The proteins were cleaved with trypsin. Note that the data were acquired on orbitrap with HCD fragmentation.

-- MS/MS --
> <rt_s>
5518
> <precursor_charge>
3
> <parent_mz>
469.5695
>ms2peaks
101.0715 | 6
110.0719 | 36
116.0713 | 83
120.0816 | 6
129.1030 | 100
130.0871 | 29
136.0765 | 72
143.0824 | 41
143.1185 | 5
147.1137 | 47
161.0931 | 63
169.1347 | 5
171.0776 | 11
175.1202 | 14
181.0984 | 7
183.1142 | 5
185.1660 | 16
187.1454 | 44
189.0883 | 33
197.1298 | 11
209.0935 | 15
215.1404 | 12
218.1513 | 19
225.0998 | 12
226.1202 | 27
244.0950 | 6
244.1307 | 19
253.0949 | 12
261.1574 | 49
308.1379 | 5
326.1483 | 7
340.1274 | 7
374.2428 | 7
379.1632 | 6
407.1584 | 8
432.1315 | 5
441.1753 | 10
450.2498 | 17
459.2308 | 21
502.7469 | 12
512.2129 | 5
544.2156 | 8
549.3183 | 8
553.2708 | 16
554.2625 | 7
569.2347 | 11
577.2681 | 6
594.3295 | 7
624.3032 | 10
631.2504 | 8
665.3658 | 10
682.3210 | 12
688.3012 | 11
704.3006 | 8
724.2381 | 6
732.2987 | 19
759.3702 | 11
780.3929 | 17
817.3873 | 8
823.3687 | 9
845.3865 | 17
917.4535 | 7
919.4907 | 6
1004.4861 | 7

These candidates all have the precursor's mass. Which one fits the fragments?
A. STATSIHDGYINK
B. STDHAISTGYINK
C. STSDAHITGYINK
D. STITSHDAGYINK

D, which is STITSHDAGYINK. Ion matches (b and y): 5 for A, 7 for B, 5 for C and 12 for D.

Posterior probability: 99%
Ion assignments:
110.0719: imm. H
129.1030: y1-H2O
130.0871: y1-NH3
136.0765: imm. Y
147.1137: y1
161.0931: a2
171.0776: b2-H2O
187.1454: internal-TI-CO
189.0883: b2
197.1298: internal-TI-H2O
215.1404: internal-TI
225.0998: internal-SH
244.0950: internal-DAG
244.1307: y2-NH3
253.0949: internal-HD
261.1574: y2
308.1379: internal-TSH-H2O
326.1483: internal-TSH
340.1274: internal-SHD
374.2428: y3
407.1584: internal-DAGY
441.1753: internal-TSHD
459.2308: y8++
502.7469: y9++
553.2708: y10++
594.3295: y5
665.3658: y6
780.3929: y7
917.4535: y8
1004.4861: y9